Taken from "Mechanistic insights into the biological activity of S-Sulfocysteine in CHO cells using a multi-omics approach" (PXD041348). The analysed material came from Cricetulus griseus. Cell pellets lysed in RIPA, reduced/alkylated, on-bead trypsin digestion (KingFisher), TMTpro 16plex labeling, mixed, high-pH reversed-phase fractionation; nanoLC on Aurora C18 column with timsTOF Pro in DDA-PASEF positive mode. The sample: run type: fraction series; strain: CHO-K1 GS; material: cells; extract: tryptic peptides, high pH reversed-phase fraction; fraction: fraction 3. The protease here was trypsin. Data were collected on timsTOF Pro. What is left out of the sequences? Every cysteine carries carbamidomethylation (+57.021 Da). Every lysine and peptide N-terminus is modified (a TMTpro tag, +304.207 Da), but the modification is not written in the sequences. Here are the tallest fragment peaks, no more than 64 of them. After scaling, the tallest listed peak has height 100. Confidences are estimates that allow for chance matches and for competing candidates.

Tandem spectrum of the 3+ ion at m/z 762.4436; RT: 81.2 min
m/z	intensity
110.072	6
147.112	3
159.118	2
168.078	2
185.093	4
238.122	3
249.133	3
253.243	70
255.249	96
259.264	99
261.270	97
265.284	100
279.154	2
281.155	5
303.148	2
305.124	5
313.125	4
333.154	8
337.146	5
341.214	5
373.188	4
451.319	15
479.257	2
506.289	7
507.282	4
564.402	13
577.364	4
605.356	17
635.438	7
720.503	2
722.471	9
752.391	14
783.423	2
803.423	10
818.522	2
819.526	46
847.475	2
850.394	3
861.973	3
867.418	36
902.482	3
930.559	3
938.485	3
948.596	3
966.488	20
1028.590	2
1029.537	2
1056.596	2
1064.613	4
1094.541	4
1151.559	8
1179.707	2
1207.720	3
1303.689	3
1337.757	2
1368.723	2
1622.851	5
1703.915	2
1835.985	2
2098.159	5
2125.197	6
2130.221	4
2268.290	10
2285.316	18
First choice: KIDENENNGVLK
Estimated confidence: probable
Theoretical neutral mass: 2284.3208 Da
Error: -5.2 ppm
Matched intensity: 9%
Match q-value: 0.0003
Source protein: DDB1 and CUL4 associated factor 8 (Dcaf8, G3H7Y3)
Protein's organism: Cricetulus griseus
Measured neutral mass: 2284.309 Da
Residues the ladder does not order: K1-E6
Annotated peaks: [(451.319, "y1"), (564.402, "y2"), (720.503, "y4"), (1337.757, "b6"), (783.423, "b8^2"), (1622.851, "b9"), (1303.689, "y9-NH3"), (803.423, "b9-NH3^2"), (1703.915, "b10-H2O"), (2285.316, "precursor")]